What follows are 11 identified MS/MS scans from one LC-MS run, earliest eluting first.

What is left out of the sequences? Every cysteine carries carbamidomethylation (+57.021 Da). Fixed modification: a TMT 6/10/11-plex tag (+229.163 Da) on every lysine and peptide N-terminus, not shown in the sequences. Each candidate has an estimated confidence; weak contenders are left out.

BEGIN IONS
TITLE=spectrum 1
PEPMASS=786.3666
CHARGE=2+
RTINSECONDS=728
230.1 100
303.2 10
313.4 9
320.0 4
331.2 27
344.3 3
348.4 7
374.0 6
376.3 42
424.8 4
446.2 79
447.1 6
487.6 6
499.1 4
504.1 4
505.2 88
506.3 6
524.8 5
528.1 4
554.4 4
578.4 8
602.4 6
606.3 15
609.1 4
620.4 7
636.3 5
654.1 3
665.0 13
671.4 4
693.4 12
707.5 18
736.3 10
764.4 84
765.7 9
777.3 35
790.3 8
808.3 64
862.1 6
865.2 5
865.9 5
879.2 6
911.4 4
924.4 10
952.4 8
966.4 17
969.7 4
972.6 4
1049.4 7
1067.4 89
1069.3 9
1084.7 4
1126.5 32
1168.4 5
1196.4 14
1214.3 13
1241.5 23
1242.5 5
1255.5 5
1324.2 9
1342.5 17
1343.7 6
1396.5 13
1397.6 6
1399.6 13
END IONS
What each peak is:
376.3 → y1
505.2 → y2
620.4 → y3
707.5 → y4
764.4 → y5
966.4 → y7
1126.5 → y8
1241.5 → y9
331.2 → b1
446.2 → b2
606.3 → b3
693.4 → b4
808.3 → b5
865.2 → b6
952.4 → b7
1067.4 → b8
1196.4 → b9
602.4 → y3-H2O
790.3 → b5-H2O
1049.4 → b8-H2O
303.2 → a1
924.4 → a7
1168.4 → a9
777.3 → p-H2O 2+
447.1 → b2 iso1
506.3 → y2 iso1
1242.5 → y9 iso1
Peptide matches:
#1 TDCSDGSDEK, 99%
PTMs: only the fixed ones
Molecular formula: C56[13C]8H104N14[15N]2O27S
Cleavages seen: 9 of 9

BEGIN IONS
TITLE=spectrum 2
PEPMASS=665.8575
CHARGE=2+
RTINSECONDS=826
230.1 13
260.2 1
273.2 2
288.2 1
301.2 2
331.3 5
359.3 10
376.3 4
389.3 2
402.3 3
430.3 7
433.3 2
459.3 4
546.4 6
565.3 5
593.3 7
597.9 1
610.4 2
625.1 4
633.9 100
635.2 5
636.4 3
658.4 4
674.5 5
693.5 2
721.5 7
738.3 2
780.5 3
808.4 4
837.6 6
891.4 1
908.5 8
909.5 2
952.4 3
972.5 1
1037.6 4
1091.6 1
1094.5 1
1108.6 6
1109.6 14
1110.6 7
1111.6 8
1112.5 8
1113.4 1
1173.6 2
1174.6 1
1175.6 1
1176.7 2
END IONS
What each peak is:
376.3 → y1
610.4 → y3
738.3 → y4
359.3 → b1
430.3 → b2
808.4 → b5
331.3 → a1
402.3 → a2
565.3 → a3
693.5 → a4
780.5 → a5
Peptide matches:
#1 EAYQSM[+15.9949]K, 90%
PTMs: oxidation on M6
Molecular formula: C52[13C]8H97N11[15N]2O18S
Cleavages seen: 6 of 6

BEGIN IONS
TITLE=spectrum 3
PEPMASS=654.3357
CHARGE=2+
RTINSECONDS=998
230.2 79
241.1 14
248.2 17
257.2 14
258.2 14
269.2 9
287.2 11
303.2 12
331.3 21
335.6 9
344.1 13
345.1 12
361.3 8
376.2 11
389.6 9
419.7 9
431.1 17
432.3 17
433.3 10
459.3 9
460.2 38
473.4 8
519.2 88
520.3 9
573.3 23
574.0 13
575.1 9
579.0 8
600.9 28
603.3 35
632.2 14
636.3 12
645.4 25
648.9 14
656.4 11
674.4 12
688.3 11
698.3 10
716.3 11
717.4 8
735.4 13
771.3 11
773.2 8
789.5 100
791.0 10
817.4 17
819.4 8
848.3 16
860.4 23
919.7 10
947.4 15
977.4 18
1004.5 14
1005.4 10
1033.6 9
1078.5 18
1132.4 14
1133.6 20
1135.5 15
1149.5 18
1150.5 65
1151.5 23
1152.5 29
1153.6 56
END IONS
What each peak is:
361.3 → y3
519.2 → y5
735.4 → y7
848.3 → y8
977.4 → y9
331.3 → b1
460.2 → b2
573.3 → b3
674.4 → b4
789.5 → b5
860.4 → b6
947.4 → b7
1004.5 → b8
1133.6 → b9
344.1 → y3-NH3
656.4 → b4-H2O
771.3 → b5-H2O
303.2 → a1
432.3 → a2
645.4 → p-H2O 2+
520.3 → y5 iso1
1005.4 → b8 iso1
Peptide matches:
#1 TELTDASGER, 99%
PTMs: only the fixed ones
Molecular formula: C50[13C]4H91N14[15N]O22
Cleavages seen: 9 of 9

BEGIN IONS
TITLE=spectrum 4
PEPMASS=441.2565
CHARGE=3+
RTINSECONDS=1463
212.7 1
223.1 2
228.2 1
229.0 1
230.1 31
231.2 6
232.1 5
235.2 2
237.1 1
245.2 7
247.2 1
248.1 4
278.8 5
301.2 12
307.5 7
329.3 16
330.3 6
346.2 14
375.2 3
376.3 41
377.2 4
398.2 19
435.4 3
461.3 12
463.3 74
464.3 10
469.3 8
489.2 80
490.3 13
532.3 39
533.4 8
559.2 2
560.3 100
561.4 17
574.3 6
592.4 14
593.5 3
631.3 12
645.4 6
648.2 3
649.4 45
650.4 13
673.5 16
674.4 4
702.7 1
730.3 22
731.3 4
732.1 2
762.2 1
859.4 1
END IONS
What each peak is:
376.3 → y1
463.3 → y2
592.4 → y3
649.4 → y4
329.3 → b1
489.2 → b2
560.3 → b3
673.5 → b4
730.3 → b5
574.3 → y3-H2O
301.2 → a1
461.3 → a2
532.3 → a3
377.2 → y1 iso1
464.3 → y2 iso1
490.3 → b2 iso1
561.4 → b3 iso1
593.5 → y3 iso1
650.4 → y4 iso1
674.4 → b4 iso1
731.3 → b5 iso1
Peptide matches:
#1 VCALGESK, 99%
PTMs: only the fixed ones
Molecular formula: C51[13C]8H102N12[15N]2O17S
Cleavages seen: 7 of 7

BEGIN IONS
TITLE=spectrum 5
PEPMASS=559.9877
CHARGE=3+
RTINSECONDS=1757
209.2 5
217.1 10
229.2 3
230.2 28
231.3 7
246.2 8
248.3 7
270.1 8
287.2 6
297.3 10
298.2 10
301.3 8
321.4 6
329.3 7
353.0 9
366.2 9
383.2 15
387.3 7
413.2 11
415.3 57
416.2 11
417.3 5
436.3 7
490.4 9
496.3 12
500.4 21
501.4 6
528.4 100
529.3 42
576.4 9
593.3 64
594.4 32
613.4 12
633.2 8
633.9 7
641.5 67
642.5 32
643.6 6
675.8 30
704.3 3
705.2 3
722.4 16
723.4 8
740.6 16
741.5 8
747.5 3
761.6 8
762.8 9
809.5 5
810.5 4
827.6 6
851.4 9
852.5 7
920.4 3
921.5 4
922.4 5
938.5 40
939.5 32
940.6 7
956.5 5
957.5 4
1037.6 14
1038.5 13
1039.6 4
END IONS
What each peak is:
246.2 → y2
383.2 → y3
496.3 → y4
593.3 → y5
297.3 → y5 2+
722.4 → y6
851.4 → y7
938.5 → y8
1037.6 → y9
287.2 → b1
415.3 → b2
528.4 → b3
641.5 → b4
740.6 → b5
827.6 → b6
956.5 → b7
229.2 → y2-NH3
366.2 → y3-NH3
920.4 → y8-H2O
921.5 → y8-NH3
809.5 → b6-H2O
387.3 → a2
500.4 → a3
613.4 → a4
416.2 → b2 iso1
529.3 → b3 iso1
594.4 → y5 iso1
642.5 → b4 iso1
741.5 → b5 iso1
957.5 → b7 iso1
Peptide matches:
#1 GQLLVSEEPLHAR, 99%
PTMs: only the fixed ones
Molecular formula: C71[13C]4H125N20[15N]O22
Cleavages seen: 11 of 12

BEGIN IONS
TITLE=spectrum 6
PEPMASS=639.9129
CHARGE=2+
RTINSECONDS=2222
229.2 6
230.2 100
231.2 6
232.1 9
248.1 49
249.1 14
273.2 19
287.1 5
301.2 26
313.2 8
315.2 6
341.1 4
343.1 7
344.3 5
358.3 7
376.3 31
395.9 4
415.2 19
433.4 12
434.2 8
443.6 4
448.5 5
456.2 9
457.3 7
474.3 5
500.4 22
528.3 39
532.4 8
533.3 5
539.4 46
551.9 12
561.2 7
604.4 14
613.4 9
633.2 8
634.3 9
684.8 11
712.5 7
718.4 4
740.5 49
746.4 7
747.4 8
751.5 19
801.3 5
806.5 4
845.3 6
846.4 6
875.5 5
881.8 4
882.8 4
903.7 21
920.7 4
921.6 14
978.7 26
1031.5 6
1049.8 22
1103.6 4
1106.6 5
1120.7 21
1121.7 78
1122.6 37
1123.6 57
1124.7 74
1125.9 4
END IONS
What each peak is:
376.3 → y1
539.4 → y2
751.5 → y4
921.6 → y6
978.7 → y7
301.2 → b1
415.2 → b3
528.3 → b4
740.5 → b6
903.7 → b7
341.1 → b2-NH3
273.2 → a1
500.4 → a4
613.4 → a5
712.5 → a6
875.5 → a7
Peptide matches:
#1 AGGLLVYK, 99%
PTMs: only the fixed ones
Molecular formula: C55[13C]8H105N11[15N]2O14
Cleavages seen: 6 of 7

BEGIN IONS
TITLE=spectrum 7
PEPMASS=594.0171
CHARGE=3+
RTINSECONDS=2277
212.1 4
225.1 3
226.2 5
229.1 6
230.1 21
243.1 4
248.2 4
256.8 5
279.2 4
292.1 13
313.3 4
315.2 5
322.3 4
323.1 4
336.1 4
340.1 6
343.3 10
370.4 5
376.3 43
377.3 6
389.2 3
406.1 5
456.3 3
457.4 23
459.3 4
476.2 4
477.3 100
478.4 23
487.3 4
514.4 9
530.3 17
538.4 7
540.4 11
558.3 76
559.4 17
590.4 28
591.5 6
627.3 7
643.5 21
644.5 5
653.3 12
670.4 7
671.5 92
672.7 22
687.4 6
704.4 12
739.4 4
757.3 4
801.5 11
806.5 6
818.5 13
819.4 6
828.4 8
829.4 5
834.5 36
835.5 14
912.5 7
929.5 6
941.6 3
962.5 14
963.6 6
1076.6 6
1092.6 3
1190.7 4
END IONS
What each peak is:
376.3 → y1
477.3 → y2
590.4 → y3
704.4 → y4
818.5 → y5
343.3 → b1
457.4 → b2
558.3 → b3
671.5 → b4
834.5 → b5
962.5 → b6
1076.6 → b7
1190.7 → b8
459.3 → y2-H2O
687.4 → y4-NH3
801.5 → y5-NH3
929.5 → y6-NH3
1092.6 → y7-NH3
540.4 → b3-H2O
315.2 → a1
530.3 → a3
643.5 → b9-H2O 2+ or a4
653.3 → y9-H2O 2+ or b4-H2O
377.3 → y1 iso1
478.4 → y2 iso1
559.4 → b3 iso1
591.5 → y3 iso1
672.7 → b4 iso1
819.4 → y5 iso1
835.5 → b5 iso1
963.6 → b6 iso1
Peptide matches:
#1 LNTIYQNNLTK, 99%
PTMs: only the fixed ones
Molecular formula: C74[13C]8H136N18[15N]2O23
Cleavages seen: 10 of 10

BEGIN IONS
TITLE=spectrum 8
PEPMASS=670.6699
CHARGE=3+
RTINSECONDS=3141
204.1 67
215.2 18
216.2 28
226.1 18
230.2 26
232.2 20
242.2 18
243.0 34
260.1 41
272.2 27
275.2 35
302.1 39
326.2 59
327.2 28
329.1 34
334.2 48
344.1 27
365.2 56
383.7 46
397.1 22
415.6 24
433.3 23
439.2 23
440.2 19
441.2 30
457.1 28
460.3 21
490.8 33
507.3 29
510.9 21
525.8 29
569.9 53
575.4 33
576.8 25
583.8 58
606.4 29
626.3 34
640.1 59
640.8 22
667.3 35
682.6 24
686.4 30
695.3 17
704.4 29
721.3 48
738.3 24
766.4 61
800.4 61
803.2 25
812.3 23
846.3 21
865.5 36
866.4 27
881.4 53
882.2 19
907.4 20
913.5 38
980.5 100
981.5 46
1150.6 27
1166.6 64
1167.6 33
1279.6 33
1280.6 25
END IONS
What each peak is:
204.1 → y2
275.2 → y3
329.1 → b1
766.4 → b4
865.5 → b5
433.3 → b5 2+
980.5 → b6
1166.6 → b7
583.8 → b7 2+
1279.6 → b8
640.8 → b8 2+
704.4 → b9 2+
812.3 → b11 2+
803.2 → b11-H2O 2+
575.4 → a3
695.3 → b9-H2O 2+ or y12-H2O 2+
981.5 → b6 iso1
1167.6 → b7 iso1
1280.6 → b8 iso1
Peptide matches:
#1 VCNYVDWIQNTIAAN, 99%
PTMs: only the fixed ones
Molecular formula: C86[13C]4H137N22[15N]O27S
Cleavages seen: 10 of 14

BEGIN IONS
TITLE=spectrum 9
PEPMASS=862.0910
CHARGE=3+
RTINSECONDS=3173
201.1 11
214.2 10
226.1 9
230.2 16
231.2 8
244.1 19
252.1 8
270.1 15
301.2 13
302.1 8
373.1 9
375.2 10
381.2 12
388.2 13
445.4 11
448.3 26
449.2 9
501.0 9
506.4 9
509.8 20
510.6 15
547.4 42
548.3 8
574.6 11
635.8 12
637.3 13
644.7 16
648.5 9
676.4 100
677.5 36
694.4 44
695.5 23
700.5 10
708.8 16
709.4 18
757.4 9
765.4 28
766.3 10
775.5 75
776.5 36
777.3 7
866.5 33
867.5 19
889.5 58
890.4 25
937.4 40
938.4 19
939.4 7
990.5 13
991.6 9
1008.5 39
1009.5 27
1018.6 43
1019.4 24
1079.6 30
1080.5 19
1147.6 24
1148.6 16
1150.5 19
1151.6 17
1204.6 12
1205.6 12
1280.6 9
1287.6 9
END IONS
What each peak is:
375.2 → y3
506.4 → y4
637.3 → y5
694.4 → y6
765.4 → y7
866.5 → y8
937.4 → y9
1008.5 → y10
1079.6 → y11
1150.5 → y12
301.2 → b1
448.3 → b2
547.4 → b3
676.4 → b4
775.5 → b5
889.5 → b6
1018.6 → b7
1147.6 → b8
1204.6 → b9
757.4 → b5-H2O
1287.6 → b10-H2O
990.5 → y10-H2O or a7
449.2 → b2 iso1
548.3 → b3 iso1
677.5 → b4 iso1
695.5 → y6 iso1
766.3 → y7 iso1
776.5 → b5 iso1
867.5 → y8 iso1
890.4 → b6 iso1
938.4 → y9 iso1
1009.5 → y10 iso1
1080.5 → y11 iso1
1148.6 → b8 iso1
1151.6 → y12 iso1
Peptide matches:
#1 AFVEVNEEGTEAAAATAGMMTVR, 99%
PTMs: only the fixed ones
Molecular formula: C106[13C]4H179N28[15N]O38S2
Cleavages seen: 19 of 22

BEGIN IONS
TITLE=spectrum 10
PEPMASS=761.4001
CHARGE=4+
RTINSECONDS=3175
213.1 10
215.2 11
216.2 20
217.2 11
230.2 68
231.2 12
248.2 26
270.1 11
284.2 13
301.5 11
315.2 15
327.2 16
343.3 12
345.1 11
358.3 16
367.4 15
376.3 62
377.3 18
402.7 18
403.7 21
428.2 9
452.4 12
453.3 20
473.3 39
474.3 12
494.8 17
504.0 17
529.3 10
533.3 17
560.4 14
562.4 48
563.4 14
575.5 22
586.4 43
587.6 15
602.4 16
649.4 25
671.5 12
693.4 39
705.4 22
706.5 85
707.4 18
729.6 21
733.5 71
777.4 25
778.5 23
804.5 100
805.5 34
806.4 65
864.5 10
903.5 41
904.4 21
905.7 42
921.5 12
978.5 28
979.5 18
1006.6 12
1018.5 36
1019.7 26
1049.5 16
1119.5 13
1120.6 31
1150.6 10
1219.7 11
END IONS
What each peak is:
376.3 → y1
562.4 → y2
649.4 → y3
706.5 → y4
777.4 → y5
864.5 → y6
921.5 → y7
978.5 → y8
1049.5 → y9
1150.6 → y10
358.3 → b1
473.3 → b2
586.4 → b3
733.5 → b4
804.5 → b5
903.5 → b6
1018.5 → b7
1219.7 → a9
377.3 → y1 iso1
474.3 → b2 iso1
563.4 → y2 iso1
587.6 → b3 iso1
707.4 → y4 iso1
805.5 → b5 iso1
904.4 → b6 iso1
979.5 → y8 iso1
1019.7 → b7 iso1
Peptide matches:
#1 QDLFAVDTQTGSVTSLTAGGSAGSWK, 99%
PTMs: only the fixed ones
Molecular formula: C127[13C]8H214N32[15N]2O45
Cleavages seen: 17 of 25

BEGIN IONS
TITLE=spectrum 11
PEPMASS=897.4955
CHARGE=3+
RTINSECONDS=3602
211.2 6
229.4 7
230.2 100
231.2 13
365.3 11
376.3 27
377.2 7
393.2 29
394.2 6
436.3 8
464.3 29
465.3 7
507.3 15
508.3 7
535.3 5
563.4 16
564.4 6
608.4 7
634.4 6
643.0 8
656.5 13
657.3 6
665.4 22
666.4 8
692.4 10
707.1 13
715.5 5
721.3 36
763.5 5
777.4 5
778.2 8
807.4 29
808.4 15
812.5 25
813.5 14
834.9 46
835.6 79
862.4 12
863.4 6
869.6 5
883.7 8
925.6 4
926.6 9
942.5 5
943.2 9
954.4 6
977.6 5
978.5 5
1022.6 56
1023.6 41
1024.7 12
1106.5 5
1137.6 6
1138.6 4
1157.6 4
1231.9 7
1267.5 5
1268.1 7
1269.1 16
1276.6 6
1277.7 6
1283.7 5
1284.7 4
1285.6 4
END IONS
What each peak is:
376.3 → y1
507.3 → y2
608.4 → y3
665.4 → y4
812.5 → y5
925.6 → y6
1022.6 → y7
1137.6 → y8
942.5 → y12 2+
393.2 → b1
464.3 → b2
563.4 → b3
692.4 → b4
807.4 → b5
954.4 → b6
656.5 → b7 2+
721.3 → b8 2+
777.4 → b9 2+
834.9 → b10 2+
883.7 → b11 2+
365.3 → a1
436.3 → a2
535.3 → a3
926.6 → a6
377.2 → y1 iso1
394.2 → b1 iso1
465.3 → b2 iso1
508.3 → y2 iso1
564.4 → b3 iso1
666.4 → y4 iso1
808.4 → b5 iso1
813.5 → y5 iso1
1023.6 → y7 iso1
1138.6 → y8 iso1
Peptide matches:
#1 YAVEDFKEIDPIFGTMK, 99%
PTMs: only the fixed ones
Molecular formula: C117[13C]12H199N22[15N]3O34S
Cleavages seen: 16 of 16

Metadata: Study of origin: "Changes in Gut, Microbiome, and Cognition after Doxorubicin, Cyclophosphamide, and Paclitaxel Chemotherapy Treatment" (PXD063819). Biological source: Mus musculus. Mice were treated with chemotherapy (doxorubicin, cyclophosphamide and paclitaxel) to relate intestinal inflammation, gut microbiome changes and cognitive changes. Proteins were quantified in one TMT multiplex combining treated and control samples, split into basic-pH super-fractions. Digested with trypsin. What were the spectra measured on? Orbitrap Eclipse. Expect fragment mass errors of up to 0.5 m/z.